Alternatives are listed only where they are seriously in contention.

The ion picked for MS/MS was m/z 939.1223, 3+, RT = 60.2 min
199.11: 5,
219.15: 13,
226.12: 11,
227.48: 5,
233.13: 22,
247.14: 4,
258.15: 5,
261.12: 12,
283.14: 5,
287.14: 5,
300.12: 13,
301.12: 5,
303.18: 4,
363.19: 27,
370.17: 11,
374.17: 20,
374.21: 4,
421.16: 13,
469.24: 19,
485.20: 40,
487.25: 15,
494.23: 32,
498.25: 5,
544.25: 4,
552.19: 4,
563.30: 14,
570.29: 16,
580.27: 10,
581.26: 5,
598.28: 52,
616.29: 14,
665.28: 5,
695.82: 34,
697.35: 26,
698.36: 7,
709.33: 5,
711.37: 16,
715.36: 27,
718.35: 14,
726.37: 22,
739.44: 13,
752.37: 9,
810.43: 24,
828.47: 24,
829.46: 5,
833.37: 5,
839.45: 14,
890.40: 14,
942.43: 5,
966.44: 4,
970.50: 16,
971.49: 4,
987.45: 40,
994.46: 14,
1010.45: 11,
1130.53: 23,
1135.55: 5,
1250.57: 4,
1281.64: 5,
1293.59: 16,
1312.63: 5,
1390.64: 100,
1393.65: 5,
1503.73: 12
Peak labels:
* 233.13 = int(PY-CO)
* 258.15 = y2-H2O+
* 261.12 = int(PY)
* 287.14 = b4+
* 300.12 = int(PSD)
* 301.12 = int(DGQ)
* 363.19 = y3+
* 370.17 = b5-H2O+
* 421.16 = int(PYC[+57.0215])
* 469.24 = b6-H2O+
* 485.20 = int(PSDGQ)
* 487.25 = b6+
* 552.19 = int(PYC[+57.0215]M)
* 563.30 = y5+
* 598.28 = b7-H2O+
* 616.29 = b7+
* 665.28 = int(PYC[+57.0215]ML)
* 695.82 = y11++
* 697.35 = b8-H2O+
* 709.33 = y6-NH3+
* 715.36 = b8+
* 726.37 = y6+
* 752.37 = y12++
* 810.43 = b9-H2O+
* 839.45 = y7+
* 970.50 = y8+
* 994.46 = y17++
* 1130.53 = y9+
* 1293.59 = y10+
* 1312.63 = b14+
* 1390.64 = y11+
* 1503.73 = y12+
Putative peptide: TGGATVEVIPSDGQLPYC[+57.0215]MLYTVSEK (confidence 0.99)
Mods: carbamidomethylation on C18
Molecular formula: C123H195N29O42S2
Theoretical neutral mass: 2814.3456 Da
Mass error: -0.2 ppm
Organism: Myxococcus xanthus
Stretches of unproven order: T1-A4, T5-V6, P10-Q14, T22-V23, S24-K26

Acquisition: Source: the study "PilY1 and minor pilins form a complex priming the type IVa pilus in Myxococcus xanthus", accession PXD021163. Sample: Myxococcus xanthus DK 1622. The sample: strain: DK1622 derivative. Protease for the digest: trypsin. The experiment used Q Exactive as its mass spectrometer.